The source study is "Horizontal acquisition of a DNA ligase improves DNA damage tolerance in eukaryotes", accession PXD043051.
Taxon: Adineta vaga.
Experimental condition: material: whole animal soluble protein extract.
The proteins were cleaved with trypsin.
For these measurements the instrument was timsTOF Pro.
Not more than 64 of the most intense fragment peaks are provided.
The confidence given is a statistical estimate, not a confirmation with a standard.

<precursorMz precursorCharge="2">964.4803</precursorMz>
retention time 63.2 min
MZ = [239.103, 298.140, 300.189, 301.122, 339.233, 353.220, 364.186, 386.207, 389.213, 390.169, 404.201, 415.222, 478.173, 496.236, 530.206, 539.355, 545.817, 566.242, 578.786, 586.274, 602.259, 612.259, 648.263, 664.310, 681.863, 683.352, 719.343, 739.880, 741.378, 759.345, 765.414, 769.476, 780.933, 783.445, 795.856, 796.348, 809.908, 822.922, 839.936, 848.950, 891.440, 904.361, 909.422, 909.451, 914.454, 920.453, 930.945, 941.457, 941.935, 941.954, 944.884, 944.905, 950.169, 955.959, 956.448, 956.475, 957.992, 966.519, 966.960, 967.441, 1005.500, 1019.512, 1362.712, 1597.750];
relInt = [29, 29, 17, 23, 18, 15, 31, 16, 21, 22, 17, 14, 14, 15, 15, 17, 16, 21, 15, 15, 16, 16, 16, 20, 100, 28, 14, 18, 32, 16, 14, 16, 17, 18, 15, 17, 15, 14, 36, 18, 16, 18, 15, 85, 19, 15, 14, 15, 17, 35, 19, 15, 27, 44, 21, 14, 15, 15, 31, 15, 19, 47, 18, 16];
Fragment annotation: y12^2 = 681.863, y8 = 909.451, b9 = 1019.512, parent-NH3^2 = 955.959, b3 = 364.186, y6 = 683.352, y4 = 389.213, b5 = 566.242, y12 = 1362.712, b16^2 = 891.440
First choice: SYLSDPIKDPEFFGNAK (confidence 0.90)
Molecular formula: C89H130N20O28
Theoretical neutral mass: 1926.9363 Da
Mass error: +5.0 ppm
Bond coverage: 6 of 16
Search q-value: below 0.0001